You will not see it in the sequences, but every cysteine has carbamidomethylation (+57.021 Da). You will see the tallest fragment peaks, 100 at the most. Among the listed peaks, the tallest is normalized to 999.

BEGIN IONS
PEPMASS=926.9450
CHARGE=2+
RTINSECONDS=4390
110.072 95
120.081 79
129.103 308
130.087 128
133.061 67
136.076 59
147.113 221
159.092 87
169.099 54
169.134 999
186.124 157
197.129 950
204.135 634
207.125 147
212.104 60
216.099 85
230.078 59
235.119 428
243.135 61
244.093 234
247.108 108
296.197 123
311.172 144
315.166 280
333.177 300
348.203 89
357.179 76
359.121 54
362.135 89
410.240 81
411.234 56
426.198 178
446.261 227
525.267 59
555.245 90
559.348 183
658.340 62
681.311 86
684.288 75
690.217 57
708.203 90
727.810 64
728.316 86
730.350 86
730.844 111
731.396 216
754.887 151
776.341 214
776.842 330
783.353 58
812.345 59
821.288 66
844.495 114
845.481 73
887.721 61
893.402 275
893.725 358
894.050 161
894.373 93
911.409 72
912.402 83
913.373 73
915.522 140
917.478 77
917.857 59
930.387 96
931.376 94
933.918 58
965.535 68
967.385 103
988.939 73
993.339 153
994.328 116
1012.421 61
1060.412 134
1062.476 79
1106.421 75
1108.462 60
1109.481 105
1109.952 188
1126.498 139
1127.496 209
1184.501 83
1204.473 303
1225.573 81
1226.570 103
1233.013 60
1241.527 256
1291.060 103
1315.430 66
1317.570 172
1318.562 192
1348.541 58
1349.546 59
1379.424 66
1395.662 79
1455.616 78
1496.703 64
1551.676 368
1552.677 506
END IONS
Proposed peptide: DQLTDDAESDINYLLK
ID confidence: 0.75
Could also be: other [0.25]
Measured neutral mass: 1851.875 Da
Fragment matches:
129.10	y1-H2O+
130.09	y1-NH3+
136.08	Y immonium
147.11	y1+
216.10	a2+
244.09	b2+
357.18	b3+
555.25	b5-H2O+
965.54	y8+
1395.66	y12+
1496.70	y13+

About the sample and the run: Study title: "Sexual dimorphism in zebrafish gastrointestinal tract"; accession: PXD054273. The biological source of the sample is Danio rerio. Conditions of this sample: material: gastrointestinal tract. Peptides were produced with trypsin as the protease. Fragment spectra were generated by HCD and measured on Q Exactive HF.